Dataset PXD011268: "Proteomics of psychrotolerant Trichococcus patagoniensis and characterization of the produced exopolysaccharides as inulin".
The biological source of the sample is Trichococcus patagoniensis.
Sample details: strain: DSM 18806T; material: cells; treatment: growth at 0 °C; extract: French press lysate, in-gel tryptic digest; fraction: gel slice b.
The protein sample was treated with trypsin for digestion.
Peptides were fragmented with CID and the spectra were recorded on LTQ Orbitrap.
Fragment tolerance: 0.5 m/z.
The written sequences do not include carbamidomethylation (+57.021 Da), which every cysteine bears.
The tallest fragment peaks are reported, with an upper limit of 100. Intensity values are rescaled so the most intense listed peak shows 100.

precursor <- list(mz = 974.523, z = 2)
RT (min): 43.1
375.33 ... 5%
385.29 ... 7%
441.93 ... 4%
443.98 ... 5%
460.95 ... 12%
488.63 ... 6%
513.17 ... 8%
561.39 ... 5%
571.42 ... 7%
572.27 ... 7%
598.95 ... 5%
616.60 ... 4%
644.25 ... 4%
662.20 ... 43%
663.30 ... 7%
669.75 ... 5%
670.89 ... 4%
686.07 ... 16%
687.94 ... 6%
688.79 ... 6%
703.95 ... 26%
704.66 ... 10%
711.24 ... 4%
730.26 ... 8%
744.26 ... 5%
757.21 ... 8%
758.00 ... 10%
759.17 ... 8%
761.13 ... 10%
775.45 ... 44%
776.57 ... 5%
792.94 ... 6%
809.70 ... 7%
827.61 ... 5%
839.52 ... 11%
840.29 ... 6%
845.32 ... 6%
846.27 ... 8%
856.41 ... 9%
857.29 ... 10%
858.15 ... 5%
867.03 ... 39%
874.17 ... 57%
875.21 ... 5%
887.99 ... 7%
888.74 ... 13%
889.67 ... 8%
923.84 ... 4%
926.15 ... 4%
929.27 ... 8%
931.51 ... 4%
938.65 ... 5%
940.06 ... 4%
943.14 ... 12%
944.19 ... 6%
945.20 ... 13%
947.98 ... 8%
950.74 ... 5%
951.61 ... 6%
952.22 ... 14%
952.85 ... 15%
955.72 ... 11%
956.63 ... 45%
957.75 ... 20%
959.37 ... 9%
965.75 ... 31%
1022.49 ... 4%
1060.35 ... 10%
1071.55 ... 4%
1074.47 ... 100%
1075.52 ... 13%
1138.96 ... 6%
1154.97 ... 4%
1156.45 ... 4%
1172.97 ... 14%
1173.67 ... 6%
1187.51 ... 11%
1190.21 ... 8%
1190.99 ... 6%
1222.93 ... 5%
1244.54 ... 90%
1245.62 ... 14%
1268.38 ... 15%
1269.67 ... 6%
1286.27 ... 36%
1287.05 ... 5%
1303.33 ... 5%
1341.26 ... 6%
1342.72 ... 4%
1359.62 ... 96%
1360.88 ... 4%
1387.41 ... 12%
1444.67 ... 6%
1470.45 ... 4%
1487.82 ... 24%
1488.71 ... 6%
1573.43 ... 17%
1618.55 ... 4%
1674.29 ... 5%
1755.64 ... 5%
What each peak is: 662.20: y_6+, 775.45: y_7+ +I, 1074.47: y_10+ +VSL, 1187.51: y_11+ +I, 1244.54: y_12+ +G, 1359.62: y_13+ +D, 1487.82: y_14+ +K, 867.03: y_16++ +NM, 923.84: y_17++ +N, 460.95: b_4+, 703.95: b_6+ +KD, 761.13: b_7+ +G, 874.17: b_8+ +I, 1060.35: b_10+ +VS, 1286.27: b_12+ +LI, 1387.41: b_13+ +T, 1444.67: b_14+ +G, 1573.43: b_15+ +E, 644.25: y_6-H2O+, 757.21: y_7-H2O+, 443.98: b_4-NH3+, 572.27: b_5-NH3+, 686.07: b_6-H2O+, 856.41: b_8-H2O+, 857.29: b_8-NH3+, 1156.45: b_11-NH3+, 1268.38: b_12-H2O+, 1755.64: b_17-H2O+, 846.27: a_8+, 965.75: parent-H2O++, 663.30: y_6+ iso1, 776.57: y_7+ iso1, 858.15: b_8-NH3+ iso1, 875.21: b_8+ iso1, 1075.52: y_10+ iso1, 1245.62: y_12+ iso1, 1488.71: y_14+ iso1
Candidate: TNNMKDGIVSLITGETVR (0.99)
Mods: none; Calculated monoisotopic mass: 1947.0095 Da; Cleavages seen: 13 of 17; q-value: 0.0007; From protein: Pyruvate kinase (C8U37_10753, A0A2T5ILI6); Location: 74-91; Species: Trichococcus patagoniensis; Precursor neutral mass: 1947.031 Da